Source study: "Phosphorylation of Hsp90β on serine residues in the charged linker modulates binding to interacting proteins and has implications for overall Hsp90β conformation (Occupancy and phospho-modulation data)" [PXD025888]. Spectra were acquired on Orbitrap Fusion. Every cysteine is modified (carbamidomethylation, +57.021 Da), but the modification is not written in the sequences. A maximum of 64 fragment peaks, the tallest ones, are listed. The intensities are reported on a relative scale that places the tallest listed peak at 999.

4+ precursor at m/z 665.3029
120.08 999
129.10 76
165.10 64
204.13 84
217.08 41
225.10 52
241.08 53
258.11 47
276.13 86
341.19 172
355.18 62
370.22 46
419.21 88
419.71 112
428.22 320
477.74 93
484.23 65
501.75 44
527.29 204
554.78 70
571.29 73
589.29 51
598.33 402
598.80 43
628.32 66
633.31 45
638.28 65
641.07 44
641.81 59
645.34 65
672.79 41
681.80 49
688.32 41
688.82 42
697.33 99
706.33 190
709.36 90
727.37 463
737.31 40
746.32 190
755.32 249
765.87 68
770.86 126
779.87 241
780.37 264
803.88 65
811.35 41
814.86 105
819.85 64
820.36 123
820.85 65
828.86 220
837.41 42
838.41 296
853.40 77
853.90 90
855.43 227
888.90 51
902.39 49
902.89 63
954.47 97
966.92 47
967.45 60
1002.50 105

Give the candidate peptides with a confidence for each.
RVNSNGKES(+79.97)PGSSEFFQEAVSHGK - 0.95

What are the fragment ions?
- 204.13: y2 +GK
- 341.19: y3 +H
- 428.22: y4 +S
- 527.29: y5 +V
- 598.33: y6 +A
- 727.37: y7 +E
- 855.43: y8 +Q
- 1002.50: y9 +F
- 501.75: y9^2
- 803.88: y15^2
- 370.22: b3 +RVN
- 571.29: b5 +SN
- 628.32: b6 +G
- 755.32: b14^2
- 828.86: b15^2 +F
- 902.39: b16^2 +F
- 129.10: y1-18
- 709.36: y7-18
- 355.18: y7-18^2
- 837.41: y8-18
- 838.41: y8-17
- 419.21: y8-18^2
- 419.71: y8-17^2
- 120.08: b2-17^2
- 954.47: b9-98
- 477.74: b9-98^2
- 554.78: b11-98^2
- 638.28: b12-18^2
- 641.81: b13-98^2
- 681.80: b13-18^2
- 706.33: b14-98^2
- 746.32: b14-18^2
- 779.87: b15-98^2
- 819.85: b15-18^2
- 853.40: b16-98^2
- 217.08: int SE
- 225.10: int SH
- 258.11: int QE
- 276.13: int FQ
- 780.37: b15-98^2+i
- 820.36: b15-18^2+i
- 853.90: b16-98^2+i
- 902.89: b16^2+i

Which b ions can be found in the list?
b3, b5, b6, b14, b15 and b16.

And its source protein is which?
Mesoderm induction early response protein 1 (MIER1, Q8N108), residues 480 to 503.

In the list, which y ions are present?
y2, y3, y4, y5, y6, y7, y8, y9 and y15.

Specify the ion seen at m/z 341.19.
m/z 341.19 is labelled y3, which refers to the last 3 residues (HGK), charge 1+.